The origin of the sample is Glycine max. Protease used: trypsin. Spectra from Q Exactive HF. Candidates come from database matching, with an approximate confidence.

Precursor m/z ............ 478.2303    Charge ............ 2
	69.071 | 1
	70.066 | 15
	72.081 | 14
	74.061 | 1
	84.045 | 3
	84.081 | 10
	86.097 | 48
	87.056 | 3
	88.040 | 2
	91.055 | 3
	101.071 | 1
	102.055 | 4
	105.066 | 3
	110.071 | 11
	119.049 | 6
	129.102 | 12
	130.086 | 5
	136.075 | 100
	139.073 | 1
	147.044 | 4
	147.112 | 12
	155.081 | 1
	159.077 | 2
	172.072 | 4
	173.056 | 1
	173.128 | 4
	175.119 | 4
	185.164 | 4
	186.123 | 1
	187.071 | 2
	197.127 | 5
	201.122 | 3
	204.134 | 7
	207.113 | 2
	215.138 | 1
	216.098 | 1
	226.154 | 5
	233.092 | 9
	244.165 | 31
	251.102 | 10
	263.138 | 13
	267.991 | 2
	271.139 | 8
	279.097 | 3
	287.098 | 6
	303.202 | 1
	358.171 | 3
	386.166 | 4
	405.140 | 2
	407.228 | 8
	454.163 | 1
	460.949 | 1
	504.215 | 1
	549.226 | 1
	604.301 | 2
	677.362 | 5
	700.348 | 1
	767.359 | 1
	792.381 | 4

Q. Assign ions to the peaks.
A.
ion	m/z
y1	147.112
y2	244.165
y3	407.228
y6	677.362
y7	792.381
b2	279.097
b5	549.226
y1-H2O	129.102
y1-NH3	130.086
y2-H2O	226.154
a2	251.102
internal GN	172.072
internal DG	173.056
internal VY	263.138
internal GNV	271.139
internal DGN	287.098
internal DGNV	386.166
P immonium	70.066
V immonium	72.081
K-NH3 immonium	84.081
N immonium	87.056
D immonium	88.040
Y immonium	136.075

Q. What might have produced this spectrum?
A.
* YDGNVYPK (99%)

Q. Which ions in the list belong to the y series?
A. y1, y2, y3, y6 and y7.

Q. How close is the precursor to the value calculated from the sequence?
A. Error in ppm: +1.4 (calculated m/z 478.2296).

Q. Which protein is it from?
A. Acyl-coenzyme A oxidase (LOC100810829, I1J9T7), residues 686 to 693 (other genes whose proteins hold it: 1).

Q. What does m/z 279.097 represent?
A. The ion at m/z 279.097 is b2, corresponding to the first 2 residues (YD), charge 1+.